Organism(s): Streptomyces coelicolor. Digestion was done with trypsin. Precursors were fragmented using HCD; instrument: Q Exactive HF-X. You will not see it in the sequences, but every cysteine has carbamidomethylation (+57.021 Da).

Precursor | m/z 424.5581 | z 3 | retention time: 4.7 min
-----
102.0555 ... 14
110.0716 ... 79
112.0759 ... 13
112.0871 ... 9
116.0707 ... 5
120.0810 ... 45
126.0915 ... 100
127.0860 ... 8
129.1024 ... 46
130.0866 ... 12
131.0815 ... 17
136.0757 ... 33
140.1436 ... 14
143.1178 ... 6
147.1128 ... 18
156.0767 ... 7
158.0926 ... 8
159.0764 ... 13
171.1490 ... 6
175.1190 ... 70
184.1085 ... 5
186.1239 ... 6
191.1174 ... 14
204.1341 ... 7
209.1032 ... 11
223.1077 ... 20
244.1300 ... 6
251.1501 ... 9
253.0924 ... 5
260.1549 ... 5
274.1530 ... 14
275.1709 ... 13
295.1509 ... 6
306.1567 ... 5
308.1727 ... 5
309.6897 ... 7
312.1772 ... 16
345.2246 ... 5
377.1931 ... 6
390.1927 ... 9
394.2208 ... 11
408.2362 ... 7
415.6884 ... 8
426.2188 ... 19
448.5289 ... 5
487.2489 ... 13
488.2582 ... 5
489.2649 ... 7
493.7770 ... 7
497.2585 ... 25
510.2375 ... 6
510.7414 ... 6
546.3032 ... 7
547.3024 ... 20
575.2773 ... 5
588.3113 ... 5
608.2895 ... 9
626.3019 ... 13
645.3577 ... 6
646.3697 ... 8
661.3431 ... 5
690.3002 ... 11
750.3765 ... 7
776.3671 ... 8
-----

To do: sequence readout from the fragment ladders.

Precursor m/z = 424.5581, charge = 3+, neutral mass = 1270.652 Da.

y series | from C-terminus | start H2O + H+ (19.018):
y1 175.1190: +156.1012 = R
y2 312.1772: +137.0582 = H
y(n) 426.2188: +114.0416 = perhaps N, or G + G
y(n) 497.2585: +71.0397 = A
y(n) 626.3019: +129.0434 = E
MH+ exceeds the last y ion by 645.36, corresponding to a stretch of undetermined residues

b series read N-terminus first; origin at a proton (1.007):
b(n) 306.1567: +305.1494 = a stretch of undetermined residues
b(n) 377.1931: +71.0364 = A
b(n) 547.3024: +170.1093 = a gap consistent with A + V, or G + L/I
b(n) 646.3697: +99.0673 = V

Reading, N- to C-terminus: [305.1494 Da]A[170.1093 Da]VEA[114.0416 Da]HR (unresolved stretches are given as masses).

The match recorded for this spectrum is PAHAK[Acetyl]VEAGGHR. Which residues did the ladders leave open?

PAH weighs 305.149, for the gap of 305.1494.
K[Acetyl] weighs 170.106, for the gap of 170.1093.
GG weighs 114.043, for the gap of 114.0416.
The peptide's calculated mass is 1270.653 Da.

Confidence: 99%
Assignments: 175.1190 y1, 312.1772 y2, 426.2188 y4, 497.2585 y5, 626.3019 y6, 306.1567 b3, 377.1931 b4, 547.3024 b5, 274.1530 b5^2, 646.3697 b6, 158.0926 y1-17, 295.1509 y2-17, 608.2895 y6-18, 102.0555 Imm-E, 110.0716 Imm-H, 112.0871 Imm-R-17, 126.0915 Imm-K(ac)-17, 143.1178 Imm-K(ac)